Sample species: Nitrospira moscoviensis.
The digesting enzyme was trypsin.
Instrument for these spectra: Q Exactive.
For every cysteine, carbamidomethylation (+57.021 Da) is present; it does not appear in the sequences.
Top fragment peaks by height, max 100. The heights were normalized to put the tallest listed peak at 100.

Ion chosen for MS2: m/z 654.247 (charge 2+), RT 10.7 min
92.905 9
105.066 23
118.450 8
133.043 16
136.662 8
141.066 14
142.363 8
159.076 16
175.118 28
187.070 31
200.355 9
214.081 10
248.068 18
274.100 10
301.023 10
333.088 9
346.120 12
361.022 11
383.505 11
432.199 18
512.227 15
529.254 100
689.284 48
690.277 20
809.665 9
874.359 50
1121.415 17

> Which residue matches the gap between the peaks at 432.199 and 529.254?
A residue mass of 97.053, that of proline (P), matches the observed gap of 97.055.

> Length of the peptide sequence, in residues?
Number of residues: 11.

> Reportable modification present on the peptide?
None.

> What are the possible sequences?
GESCGQCPPCR - 0.99

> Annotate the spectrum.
{"immonium C(cam)": 133.043, "a2": 159.076, "y1": 175.118, "b2": 187.070, "int(SC)": 248.068, "b3": 274.100, "y3": 432.199, "y4-NH3": 512.227, "y4": 529.254, "y5": 689.284, "y7": 874.359, "y9": 1121.415}

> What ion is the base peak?
For m/z 529.254, the assignment is y4: the last 4 residues (PPCR), charge 1+.

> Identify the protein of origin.
NADH-quinone oxidoreductase, subunit F (nuoF, A0A0K2GHL7), residues 342 to 352.

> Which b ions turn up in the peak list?
b2 and b3.